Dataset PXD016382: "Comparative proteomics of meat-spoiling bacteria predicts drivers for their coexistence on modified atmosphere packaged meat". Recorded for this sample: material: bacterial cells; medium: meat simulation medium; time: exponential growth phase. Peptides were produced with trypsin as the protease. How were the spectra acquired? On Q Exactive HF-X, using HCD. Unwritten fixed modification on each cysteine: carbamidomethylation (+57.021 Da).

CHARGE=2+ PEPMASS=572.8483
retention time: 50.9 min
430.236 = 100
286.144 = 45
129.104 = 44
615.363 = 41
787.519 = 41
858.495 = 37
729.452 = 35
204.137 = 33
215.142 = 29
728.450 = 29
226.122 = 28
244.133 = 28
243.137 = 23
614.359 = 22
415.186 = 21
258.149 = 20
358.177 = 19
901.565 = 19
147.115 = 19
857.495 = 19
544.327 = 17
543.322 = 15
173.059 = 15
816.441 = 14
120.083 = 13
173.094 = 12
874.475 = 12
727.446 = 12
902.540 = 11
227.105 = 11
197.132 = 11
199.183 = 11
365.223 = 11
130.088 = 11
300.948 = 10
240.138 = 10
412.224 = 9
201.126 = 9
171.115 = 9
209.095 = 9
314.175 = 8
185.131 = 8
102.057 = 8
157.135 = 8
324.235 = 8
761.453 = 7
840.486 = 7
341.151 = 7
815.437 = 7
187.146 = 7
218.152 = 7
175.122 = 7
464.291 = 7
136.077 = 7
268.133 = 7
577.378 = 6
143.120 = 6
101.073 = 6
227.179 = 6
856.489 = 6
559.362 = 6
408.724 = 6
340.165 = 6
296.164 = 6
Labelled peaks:
  147.115 y1 +K
  218.152 y2 +A
  365.223 y3 +F
  464.291 y4 +V
  577.378 y5 +L
  787.519 y7 +PL
  901.565 y8 +N
  244.133 b2 +DK
  358.177 b3 +N
  129.104 y1-H2O
  130.088 y1-NH3
  201.126 y2-NH3
  226.122 b2-H2O
  227.105 b2-NH3
  340.165 b3-H2O
  341.151 b3-NH3
  324.235 internal PLL
  120.083 F immonium
Interpretation: DKNPLLVFAK
Chance of being right: 99%
Other contenders: none found
Chemical formula: C54H89N13O14
Calculated monoisotopic mass: 1143.6652 Da
Share of listed intensity explained: 28%
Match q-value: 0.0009
Observed mass: 1143.682 Da
Likely also present: DGLEIALPEGK [z=2] - b2 173.059, y2 204.137, b3 286.144, b4 415.186, y4 430.236, y5 543.322, y6 614.359, y7 727.446, y8 856.489